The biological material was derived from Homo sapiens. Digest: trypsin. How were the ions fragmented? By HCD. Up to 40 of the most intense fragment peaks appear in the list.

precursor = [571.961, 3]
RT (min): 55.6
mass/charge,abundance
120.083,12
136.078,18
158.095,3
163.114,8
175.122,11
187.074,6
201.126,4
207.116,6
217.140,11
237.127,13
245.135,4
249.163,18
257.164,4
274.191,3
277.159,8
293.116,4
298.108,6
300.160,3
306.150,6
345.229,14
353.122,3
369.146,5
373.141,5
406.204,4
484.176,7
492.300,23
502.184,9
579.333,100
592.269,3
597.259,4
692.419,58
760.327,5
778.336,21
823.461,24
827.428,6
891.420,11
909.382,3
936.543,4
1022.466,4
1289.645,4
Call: LYEGEADIMISFAVR
Confidence: 0.99
Mods: none
Molecular formula: C77H120N18O24S
Intensity explained: 84%
From protein: Stromelysin-1 (MMP3, P08254)
Species: Homo sapiens
Precursor neutral mass: 1712.861 Da
Ion assignments: 120.083: imm. F | 136.078: imm. Y | 158.095: y1-NH3 | 175.122: y1 | 187.074: internal-EG | 201.126: internal-IS | 217.140: internal-IM-CO | 245.135: internal-IM | 249.163: a2 | 257.164: y2-NH3 | 274.191: y2 | 277.159: b2 | 293.116: internal-YE | 300.160: internal-ADI | 306.150: internal-SFA | 345.229: y3 | 373.141: internal-GEAD | 406.204: b3 | 492.300: y4 | 579.333: y5 | 592.269: b5 | 692.419: y6 | 760.327: b7-H2O | 778.336: b7 | 823.461: y7 | 891.420: b8 | 936.543: y8 | 1022.466: b9